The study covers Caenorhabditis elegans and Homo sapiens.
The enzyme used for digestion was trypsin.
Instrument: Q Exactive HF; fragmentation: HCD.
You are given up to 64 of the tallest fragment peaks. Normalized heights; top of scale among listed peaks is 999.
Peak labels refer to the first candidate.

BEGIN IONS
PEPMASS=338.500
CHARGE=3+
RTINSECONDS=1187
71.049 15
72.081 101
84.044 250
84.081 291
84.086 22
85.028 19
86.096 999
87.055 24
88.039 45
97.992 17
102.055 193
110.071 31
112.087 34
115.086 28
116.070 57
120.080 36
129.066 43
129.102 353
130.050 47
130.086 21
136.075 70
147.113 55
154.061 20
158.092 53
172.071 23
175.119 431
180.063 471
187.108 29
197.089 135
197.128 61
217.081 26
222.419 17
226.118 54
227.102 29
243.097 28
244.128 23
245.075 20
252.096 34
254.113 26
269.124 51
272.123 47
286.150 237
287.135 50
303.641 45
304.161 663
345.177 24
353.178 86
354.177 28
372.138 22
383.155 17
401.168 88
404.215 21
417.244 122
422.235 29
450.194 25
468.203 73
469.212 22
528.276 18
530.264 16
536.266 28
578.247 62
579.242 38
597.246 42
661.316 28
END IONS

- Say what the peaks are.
  y1+ +R 175.12; y2+ +E 304.16; y3+ +L 417.24; y5+ +DE 661.32; b3+ +(pyro)-QLQ 353.18; b4+ +D 468.20; b5+ +E 597.25; y1-NH3+ 158.09; y2-H2O+ 286.15; y2-NH3+ 287.14; y4-H2O+ 528.28; b4-H2O+ 450.19; b5-H2O+ 579.24; a1+ 84.04; a2+ 197.13; internal-DE-CO 217.08; internal-DE 245.08; imm(L/I) 86.10; imm(D) 88.04; imm(E) 102.06; imm(R-NH3) 112.09

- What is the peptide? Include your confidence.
  (pyro)-QLQDELER 98%

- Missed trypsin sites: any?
  None.